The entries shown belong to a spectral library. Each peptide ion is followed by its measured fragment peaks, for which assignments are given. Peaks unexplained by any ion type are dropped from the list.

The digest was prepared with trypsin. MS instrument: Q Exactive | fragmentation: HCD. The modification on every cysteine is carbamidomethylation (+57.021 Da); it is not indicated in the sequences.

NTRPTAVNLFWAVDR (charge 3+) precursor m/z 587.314
159.091:0.558 (W immonium)
171.113:0.072 (internal-AV)
175.119:0.736 (y1+)
199.108:0.103 (internal-PT)
200.139:0.151 (internal-NL-CO)
214.118:0.094 (internal-VN)
216.098:0.133 (b2+)
228.134:0.129 (internal-NL)
258.123:0.190 (internal-WA)
273.119:0.130 (y2-NH3+)
286.139:0.213 (internal-AVD)
315.155:0.093 (y5-NH3++)
370.706:0.085 (b7++)
389.214:0.179 (y3+)
427.727:0.125 (b8++)
460.251:0.676 (y4+)
613.342:0.099 (a6+)
641.336:0.384 (b6+)
646.330:1.000 (y5+)
712.411:0.104 (a7+)
740.405:0.319 (b7+)
793.398:0.550 (y6+)
854.447:0.723 (b8+)
906.481:0.100 (y7+)
939.536:0.291 (a9+)
967.531:0.208 (b9+)
1020.526:0.072 (y8+)
1086.604:0.102 (a10+)
1114.599:0.120 (b10+)
Conf.: 99%

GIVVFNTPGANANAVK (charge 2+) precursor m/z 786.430
120.081:0.144 (F immonium)
129.102:0.254 (y1-H2O+)
130.086:0.070 (y1-NH3+)
143.118:0.254 (a2+)
147.113:0.147 (y1+)
171.113:0.517 (b2+)
171.149:0.164 (internal-VV-CO)
186.087:0.085 (internal-AN)
199.144:0.100 (internal-VV)
216.098:0.101 (internal-NT)
219.149:0.082 (internal-VF-CO)
243.109:0.062 (internal-GAN)
246.181:0.052 (y2+)
247.144:0.073 (internal-VF)
262.118:0.082 (internal-FN)
270.181:1.000 (b3+)
317.218:0.048 (y3+)
340.161:0.073 (internal-PGAN)
341.254:0.083 (a4+)
363.166:0.075 (internal-FNT)
369.249:0.157 (b4+)
411.199:0.073 (internal-PGANA)
421.228:0.045 (y9++)
431.260:0.084 (y4+)
462.748:0.055 (y10-H2O++)
502.298:0.111 (y5+)
525.241:0.066 (internal-PGANAN)
616.344:0.067 (y6+)
687.378:0.053 (y7+)
744.399:0.079 (y8+)
824.424:0.078 (y9-NH3+)
841.451:0.844 (y9+)
942.500:0.181 (y10+)
1038.531:0.045 (y11-H2O+)
1039.521:0.104 (y11-NH3+)
1056.542:0.179 (y11+)
1186.591:0.084 (y12-NH3+)
1203.611:0.214 (y12+)
1204.614:0.230 (y12+ 13C)
1302.679:0.058 (y13+)
1303.685:0.073 (y13+ 13C)
Conf.: 99%

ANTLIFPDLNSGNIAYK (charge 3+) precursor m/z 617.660
129.102:0.408 (y1-H2O+)
130.086:0.251 (y1-NH3+)
136.076:0.328 (Y immonium)
147.113:0.492 (y1+)
169.061:0.222 (b2-NH3+)
185.092:0.188 (internal-PD-CO)
186.087:0.641 (b2+)
187.144:0.320 (internal-TL-CO)
197.128:0.325 (internal-TL-H2O)
199.180:0.166 (internal-LI-CO)
207.113:0.413 (internal-AY-CO)
213.087:1.000 (internal-PD)
215.139:0.855 (internal-TL)
227.175:0.159 (internal-LI)
228.134:0.159 (internal-LN)
235.107:0.200 (internal-AY)
259.103:0.134 (internal-NSG)
269.124:0.897 (b3-H2O+)
287.134:0.882 (b3+)
310.175:0.615 (y2+)
326.170:0.265 (internal-PDL)
328.222:0.203 (internal-TLI)
356.192:0.142 (internal-GNIA)
360.155:0.281 (internal-FPD)
372.223:0.137 (a4+)
373.146:0.167 (internal-NSGN)
381.212:0.554 (y3+)
382.208:0.604 (b4-H2O+)
400.219:0.418 (b4+)
440.213:0.177 (internal-PDLN)
494.297:0.228 (y4+)
495.293:0.252 (b5-H2O+)
513.303:0.174 (b5+)
587.294:0.165 (y11-H2O++)
587.793:0.169 (y11-NH3++)
596.304:0.464 (y11++)
642.361:0.259 (b6-H2O+)
643.344:0.160 (b6-NH3+)
665.360:0.458 (y6+)
669.837:0.247 (y12++)
752.392:0.746 (y7+)
849.410:0.257 (y8-NH3+)
866.435:0.668 (y8+)
979.519:0.288 (y9+)
1094.548:0.270 (y10+)
1191.599:0.263 (y11+)
Conf.: 99%

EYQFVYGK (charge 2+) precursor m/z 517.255
72.081:0.370 (V immonium)
84.045:0.450 (E-H2O immonium)
84.081:0.300 (K-NH3 immonium)
101.071:0.827 (Q immonium)
101.108:0.046 (K immonium)
102.055:0.179 (a1+)
120.081:0.356 (F immonium)
129.102:0.481 (y1-H2O+)
130.086:0.182 (y1-NH3+)
136.076:0.963 (Y immonium)
147.113:0.396 (y1+)
186.124:0.164 (y2-H2O+)
187.108:0.052 (y2-NH3+)
204.134:0.865 (y2+)
219.149:0.088 (internal-FV-CO)
235.144:0.050 (internal-VY-CO)
247.143:0.096 (internal-FV)
248.138:0.041 (internal-QF-CO)
263.139:0.033 (internal-VY)
265.118:0.589 (a2+)
275.102:0.328 (b2-H2O+)
276.134:0.100 (internal-QF)
292.129:0.161 (internal-YQ)
293.113:0.036 (b2+)
367.197:1.000 (y3+)
375.202:0.093 (internal-QFV)
403.161:0.587 (b3-H2O+)
421.169:0.031 (b3+)
466.266:0.303 (y4+)
550.229:0.049 (b4-H2O+)
613.334:0.308 (y5+)
724.366:0.211 (y6-NH3+)
741.392:0.102 (y6+)
Conf.: 99%